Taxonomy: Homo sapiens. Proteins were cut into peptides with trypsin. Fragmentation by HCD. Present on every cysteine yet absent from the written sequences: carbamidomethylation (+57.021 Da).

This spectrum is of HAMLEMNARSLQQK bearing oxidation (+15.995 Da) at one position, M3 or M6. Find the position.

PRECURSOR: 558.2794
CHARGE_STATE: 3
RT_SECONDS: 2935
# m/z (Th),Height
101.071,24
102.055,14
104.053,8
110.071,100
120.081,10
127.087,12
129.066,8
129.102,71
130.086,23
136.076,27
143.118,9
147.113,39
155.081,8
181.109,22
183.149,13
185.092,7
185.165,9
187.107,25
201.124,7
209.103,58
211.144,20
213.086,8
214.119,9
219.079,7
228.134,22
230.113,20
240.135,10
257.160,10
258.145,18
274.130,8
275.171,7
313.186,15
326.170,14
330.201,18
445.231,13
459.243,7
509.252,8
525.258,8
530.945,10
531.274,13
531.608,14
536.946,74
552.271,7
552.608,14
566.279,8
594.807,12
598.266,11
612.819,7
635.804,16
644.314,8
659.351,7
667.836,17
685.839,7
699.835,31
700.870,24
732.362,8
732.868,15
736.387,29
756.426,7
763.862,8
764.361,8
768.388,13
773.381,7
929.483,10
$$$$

The evidence from b5 at 598.266 and y11(2+) at 659.351 fits M3 and not M6. The site is M3, that is, HAM[Oxidation]LEMNARSLQQK.

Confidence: 0.98
Interpreted peaks: imm Q 101.071, imm E 102.055, imm M 104.053, imm H 110.071, y1-H2O 129.102, y1-NH3 130.086, y1 147.113, a2 181.109, b2 209.103, y2-H2O 257.160, y2-NH3 258.145, y2 275.171, precursor-CH4SO(3+) 536.946, precursor-H2O(3+) 552.271, precursor-NH3(3+) 552.608, b5 598.266, b11(2+) 635.804, y11(2+) 659.351, b12(2+) 699.835, y12-CH4SO(2+) 700.870, y12(2+) 732.868, y13-CH4SO(2+) 736.387, b13(2+) 763.862, b13(2+) iso1 764.361, y13(2+) 768.388